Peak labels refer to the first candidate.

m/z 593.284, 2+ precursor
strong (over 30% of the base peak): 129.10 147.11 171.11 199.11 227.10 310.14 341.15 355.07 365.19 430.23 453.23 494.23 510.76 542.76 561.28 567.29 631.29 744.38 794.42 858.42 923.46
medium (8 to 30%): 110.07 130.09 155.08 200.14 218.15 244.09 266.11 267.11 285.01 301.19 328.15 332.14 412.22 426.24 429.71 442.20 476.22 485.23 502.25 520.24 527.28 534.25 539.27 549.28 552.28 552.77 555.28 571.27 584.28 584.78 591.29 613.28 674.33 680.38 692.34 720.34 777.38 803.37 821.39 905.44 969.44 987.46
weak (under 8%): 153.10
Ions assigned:
Imm-H: 110.07
y1-H2O: 129.10
y1-NH3: 130.09
y1: 147.11
a2: 171.11
b2: 199.11
y2-H2O: 200.14
y2: 218.15
internal-PE: 227.10
internal-EN: 244.09
internal-HE: 267.11
y3-CH4SO: 301.19
b3-H2O: 310.14
b3: 328.15
internal-PEN: 341.15
y3: 365.19
y7++: 429.71
y4-CH4SO: 430.23
b4: 442.20
y4-H2O: 476.22
y8-H2O++: 485.23
y4: 494.23
y9-CH4SO++: 510.76
a5: 527.28
y9-NH3++: 534.25
y9++: 542.76
b5: 555.28
precursor-CH4SO++: 561.28
y5-CH4SO: 567.29
precursor-H2O++: 584.28
precursor-NH3++: 584.78
internal-PENLH: 591.29
y5-H2O: 613.28
y5: 631.29
b6-H2O: 674.33
y6-CH4SO: 680.38
b6: 692.34
internal-PENLHE: 720.34
y6: 744.38
y7-CH4SO: 794.42
b7-H2O: 803.37
b7: 821.39
y7: 858.42
y8-CH4SO: 923.46
y8-H2O: 969.44
y8: 987.46
Peptide matches:
1. TPENLHEM[+15.9949]AK [very high]
Modifications: oxidation on M8; Chemical formula: C49H80N14O18S; Taxon: Homo sapiens; Observed mass: 1184.553 Da

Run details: The sample comes from Homo sapiens. Fragmentation | HCD.